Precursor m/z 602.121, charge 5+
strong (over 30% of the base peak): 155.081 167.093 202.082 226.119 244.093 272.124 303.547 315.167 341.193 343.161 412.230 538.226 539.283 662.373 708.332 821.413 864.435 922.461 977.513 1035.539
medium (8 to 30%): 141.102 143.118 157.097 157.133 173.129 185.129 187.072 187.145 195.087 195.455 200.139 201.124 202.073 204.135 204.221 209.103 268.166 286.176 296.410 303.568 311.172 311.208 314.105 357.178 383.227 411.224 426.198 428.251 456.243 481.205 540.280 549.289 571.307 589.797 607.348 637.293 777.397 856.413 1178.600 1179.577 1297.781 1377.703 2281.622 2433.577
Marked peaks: 341.193 is y2 +H[+57.0215]K, 412.230 is y3 +A, 549.289 is y4 +H, 662.373 is y5 +L, 777.397 is y6 +D, 864.435 is y7 +S, 977.513 is y8 +L, 1178.600 is y10 +SN, 589.797 is y10^2+, 157.097 is b2 +VG, 272.124 is b3 +D, 343.161 is b4 +A, 456.243 is b5 +L, 1377.703 is b14, 539.283 is b6-H2O, 315.167 is a4, 428.251 is a5, 226.119 is int(PGA), 244.093 is int(GDA), 268.166 is int(LPG), 286.176 is int(ALT), 357.178 is int(GDAL), 481.205 is int(HLDD), 540.280 is int(PGALSN)
Ranked matches: {"VGDALTLAVGHLDDLPGALSNLSDLHAH[+57.0215]K": "very low", "VGDALTLAVGHLDDLPGALSNLSDLHAHK[+57.0215]": "very low"}
Measured neutral mass: 3005.569 Da

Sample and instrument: The sample under study is from Equus caballus. Sample conditions: material: dentin. enzyme=trypsin. Data were collected on Q Exactive HF.